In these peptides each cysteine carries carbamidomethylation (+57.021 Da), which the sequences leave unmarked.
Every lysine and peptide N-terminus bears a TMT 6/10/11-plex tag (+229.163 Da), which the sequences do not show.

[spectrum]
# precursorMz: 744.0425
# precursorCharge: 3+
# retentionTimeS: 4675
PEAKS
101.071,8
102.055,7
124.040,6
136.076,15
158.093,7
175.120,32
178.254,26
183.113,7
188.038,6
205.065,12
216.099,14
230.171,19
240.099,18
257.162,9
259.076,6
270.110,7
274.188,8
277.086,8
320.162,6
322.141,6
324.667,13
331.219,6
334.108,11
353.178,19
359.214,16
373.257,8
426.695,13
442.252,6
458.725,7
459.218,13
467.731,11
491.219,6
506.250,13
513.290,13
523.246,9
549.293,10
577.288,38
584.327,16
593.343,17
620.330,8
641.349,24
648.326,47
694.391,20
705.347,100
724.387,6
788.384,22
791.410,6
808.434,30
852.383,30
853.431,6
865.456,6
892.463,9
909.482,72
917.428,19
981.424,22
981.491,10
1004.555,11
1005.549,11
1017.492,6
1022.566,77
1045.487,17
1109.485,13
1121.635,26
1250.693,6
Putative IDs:
#1 EM[Oxidation]AAGM[Oxidation]EQVLTNTGYVVR	secure
Molecular formula: C91[13C]4H157N24[15N]O32S2
Theoretical neutral mass: 2229.0972 Da
Precursor mass error: +3.8 ppm
Bonds covered: 16 of 17
Taxon: Desulfitobacterium hafniense
Measured neutral mass: 2229.106 Da
Stretches of unproven order: G14-Y15
Identified fragments: {"b5": 705.347, "y9": 1022.566, "y8": 909.482, "b4": 648.326, "b3": 577.288, "y1": 175.120, "y7": 808.434, "b6": 852.383, "y10": 1121.635, "b5-CH4SO": 641.349, "b6-CH4SO": 788.384, "b7": 981.424, "y6": 694.391, "b7-CH4SO": 917.428, "tag ion": 230.171, "b8-CH4SO": 1045.487, "y5": 593.343, "b1": 359.214, "b4-CH4SO": 584.327, "Y immonium": 136.076, "internal-TN": 216.099, "b3-CH4SO": 513.290, "b8": 1109.485, "b2": 506.250, "internal-GM[Oxidation]": 205.065, "y9-NH3": 1005.549, "y9-H2O": 1004.555, "internal-GM[Oxidation]E": 334.108, "a3": 549.293, "y2-NH3": 257.162, "y8-NH3": 892.463, "y2": 274.188, "Q immonium": 101.071, "a4": 620.330, "internal-M[Oxidation]E": 277.086, "y3": 373.257, "E immonium": 102.055, "y1-NH3": 158.093, "y7-NH3": 791.410, "internal-TGY": 322.141, "a1": 331.219, "internal-M[Oxidation]E-H2O": 259.076, "b2-CH4SO": 442.252, "internal-GYV": 320.162}

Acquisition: Sample source (organism): Desulfitobacterium hafniense DCB-2. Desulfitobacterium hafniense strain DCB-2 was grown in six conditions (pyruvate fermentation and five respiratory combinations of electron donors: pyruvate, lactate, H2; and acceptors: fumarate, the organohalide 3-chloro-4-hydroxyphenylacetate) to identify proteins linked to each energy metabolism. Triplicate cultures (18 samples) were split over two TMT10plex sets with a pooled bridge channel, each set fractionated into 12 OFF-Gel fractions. Experimental condition: strain: DCB-2; material: cells; extract: OFF-Gel peptide fraction; fraction: 02. Proteolysis was carried out with trypsin. For these measurements the instrument was Orbitrap Fusion Lumos and fragmentation was done by HCD.